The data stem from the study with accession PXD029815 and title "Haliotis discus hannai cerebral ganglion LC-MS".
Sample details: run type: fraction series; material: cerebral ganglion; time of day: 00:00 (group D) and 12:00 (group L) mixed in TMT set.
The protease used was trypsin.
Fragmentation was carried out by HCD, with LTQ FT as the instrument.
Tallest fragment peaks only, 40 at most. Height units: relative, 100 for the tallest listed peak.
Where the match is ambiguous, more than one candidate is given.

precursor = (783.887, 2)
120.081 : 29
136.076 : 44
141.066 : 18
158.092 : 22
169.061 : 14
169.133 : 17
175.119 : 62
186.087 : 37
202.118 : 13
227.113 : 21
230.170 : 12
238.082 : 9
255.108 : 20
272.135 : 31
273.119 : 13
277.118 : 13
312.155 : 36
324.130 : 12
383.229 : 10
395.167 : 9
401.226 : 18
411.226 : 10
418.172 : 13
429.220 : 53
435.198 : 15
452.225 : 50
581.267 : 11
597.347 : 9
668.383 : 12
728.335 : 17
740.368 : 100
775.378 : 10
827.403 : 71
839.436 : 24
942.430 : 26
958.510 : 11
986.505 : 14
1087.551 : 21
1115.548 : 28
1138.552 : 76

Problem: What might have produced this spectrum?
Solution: ANSRPVDVFEYNR
Confidence in the match: 0.99
Could also be: none found

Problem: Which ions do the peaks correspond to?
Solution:
imm F 120.081
imm Y 136.076
a2 158.092
b2-17 169.061
y1 175.119
b2 186.087
b3-18 255.108
y2-17 272.135
b3 273.119
int. FE 277.118
int. PVD 312.155
a4 401.226
int. PVDV 411.226
b4 429.220
y3-17 435.198
y3 452.225
y4 581.267
y5 728.335
b7 740.368
parent-17^2 775.378
y6 827.403
b8 839.436
y7 942.430
a9 958.510
b9 986.505
a10 1087.551
b10 1115.548
y9 1138.552

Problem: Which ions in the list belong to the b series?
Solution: b2, b3, b4, b7, b8, b9 and b10.

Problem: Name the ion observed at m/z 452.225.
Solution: For m/z 452.225, the assignment is y3: the last 3 residues (YNR), charge 1+.

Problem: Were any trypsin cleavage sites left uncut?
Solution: No.

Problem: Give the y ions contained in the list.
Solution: y1, y3, y4, y5, y6, y7 and y9.